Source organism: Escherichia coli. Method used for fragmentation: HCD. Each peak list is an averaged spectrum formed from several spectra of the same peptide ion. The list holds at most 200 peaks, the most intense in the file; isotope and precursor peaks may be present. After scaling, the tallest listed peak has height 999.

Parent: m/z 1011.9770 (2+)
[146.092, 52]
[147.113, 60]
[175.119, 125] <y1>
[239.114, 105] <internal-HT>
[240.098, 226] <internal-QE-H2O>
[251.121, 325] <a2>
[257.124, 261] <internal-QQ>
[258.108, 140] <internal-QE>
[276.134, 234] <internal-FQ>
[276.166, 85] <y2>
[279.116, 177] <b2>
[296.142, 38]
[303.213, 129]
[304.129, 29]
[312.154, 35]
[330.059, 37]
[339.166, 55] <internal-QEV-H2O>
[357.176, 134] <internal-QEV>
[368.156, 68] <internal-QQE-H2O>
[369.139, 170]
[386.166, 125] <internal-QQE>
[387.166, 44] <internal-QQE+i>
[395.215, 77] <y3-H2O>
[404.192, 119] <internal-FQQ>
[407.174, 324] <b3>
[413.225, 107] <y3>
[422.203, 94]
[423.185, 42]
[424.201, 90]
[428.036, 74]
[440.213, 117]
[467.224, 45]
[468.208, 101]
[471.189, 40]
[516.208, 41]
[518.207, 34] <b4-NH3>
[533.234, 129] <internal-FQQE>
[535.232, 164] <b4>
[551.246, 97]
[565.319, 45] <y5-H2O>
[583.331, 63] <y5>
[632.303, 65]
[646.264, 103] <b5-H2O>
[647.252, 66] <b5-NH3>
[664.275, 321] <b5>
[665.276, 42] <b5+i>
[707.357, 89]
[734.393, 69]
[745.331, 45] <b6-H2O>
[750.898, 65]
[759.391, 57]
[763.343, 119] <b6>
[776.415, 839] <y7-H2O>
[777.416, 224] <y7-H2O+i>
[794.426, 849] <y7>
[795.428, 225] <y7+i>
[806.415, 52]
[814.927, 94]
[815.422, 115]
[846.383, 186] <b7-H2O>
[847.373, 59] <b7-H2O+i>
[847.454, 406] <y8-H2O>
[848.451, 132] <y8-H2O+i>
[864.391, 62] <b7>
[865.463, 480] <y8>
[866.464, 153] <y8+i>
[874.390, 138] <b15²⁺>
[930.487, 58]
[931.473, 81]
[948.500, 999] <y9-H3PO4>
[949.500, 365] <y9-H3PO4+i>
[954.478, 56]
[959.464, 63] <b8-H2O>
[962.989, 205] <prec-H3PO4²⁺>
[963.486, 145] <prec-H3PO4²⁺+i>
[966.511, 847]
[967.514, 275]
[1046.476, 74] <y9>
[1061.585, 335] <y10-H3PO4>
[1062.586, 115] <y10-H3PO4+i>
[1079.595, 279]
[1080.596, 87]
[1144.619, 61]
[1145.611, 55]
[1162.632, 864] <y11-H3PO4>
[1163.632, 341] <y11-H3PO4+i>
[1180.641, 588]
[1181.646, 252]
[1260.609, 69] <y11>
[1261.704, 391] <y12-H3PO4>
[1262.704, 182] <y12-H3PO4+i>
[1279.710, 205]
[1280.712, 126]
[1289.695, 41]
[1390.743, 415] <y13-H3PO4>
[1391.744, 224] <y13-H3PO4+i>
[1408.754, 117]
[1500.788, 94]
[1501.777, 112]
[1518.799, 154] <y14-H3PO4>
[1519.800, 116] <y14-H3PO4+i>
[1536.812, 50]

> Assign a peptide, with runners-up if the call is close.
MFQQEVTIT(ph)APNGLHTR
Confidence in the match: highly likely, 95%
Lower-ranked matches: none found